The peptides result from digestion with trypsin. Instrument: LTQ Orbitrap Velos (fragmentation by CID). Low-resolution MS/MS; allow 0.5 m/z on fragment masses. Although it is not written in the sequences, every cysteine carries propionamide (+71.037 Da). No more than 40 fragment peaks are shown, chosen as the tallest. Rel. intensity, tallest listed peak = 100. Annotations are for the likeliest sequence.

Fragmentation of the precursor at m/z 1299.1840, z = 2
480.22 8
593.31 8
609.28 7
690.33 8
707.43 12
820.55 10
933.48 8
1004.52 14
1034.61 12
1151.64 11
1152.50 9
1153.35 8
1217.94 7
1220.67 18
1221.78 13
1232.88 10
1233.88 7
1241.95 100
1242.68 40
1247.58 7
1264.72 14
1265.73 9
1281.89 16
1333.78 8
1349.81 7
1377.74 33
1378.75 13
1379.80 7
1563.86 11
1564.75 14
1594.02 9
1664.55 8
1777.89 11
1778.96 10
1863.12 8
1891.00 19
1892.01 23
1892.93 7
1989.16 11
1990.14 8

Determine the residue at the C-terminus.
K, lysine.

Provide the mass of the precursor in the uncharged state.
Mass (neutral) 2596.353 Da, computed as (m/z − 1.00728) × 2.

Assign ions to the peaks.
| m/z | ion |
|---|---|
| 480.22 | y_4 |
| 593.31 | y_5 +L |
| 707.43 | y_6 +N |
| 820.55 | y_7 +L |
| 933.48 | y_8 +L |
| 1034.61 | y_9 +T |
| 1220.67 | y_11 +GE |
| 1333.78 | y_12 +L |
| 1594.02 | y_14 +FL |
| 1989.16 | y_18 |
| 1241.95 | y_22++ |
| 609.28 | b_5 |
| 1004.52 | b_9 |
| 1151.64 | b_10 +F |
| 1264.72 | b_11 +L |
| 1377.74 | b_12 +L |
| 1563.86 | b_14 +GE |
| 1777.89 | b_16 +TL |
| 1891.00 | b_17 +L |
| 690.33 | y_6-NH3 |
| 1232.88 | y_22-H2O++ |
| 1247.58 | b_11-NH3 |
| 1349.81 | a_12 |
| 1863.12 | a_17 |
| 1152.50 | b_10 isotope |
| 1221.78 | y_11 isotope |
| 1265.73 | b_11 isotope |
| 1378.75 | b_12 isotope |
| 1778.96 | b_16 isotope |
| 1990.14 | y_18 isotope |

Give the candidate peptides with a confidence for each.
DSSYRPQGIFLLGETLLNLGEFK (confidence 99%)

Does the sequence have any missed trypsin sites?
Zero missed sites.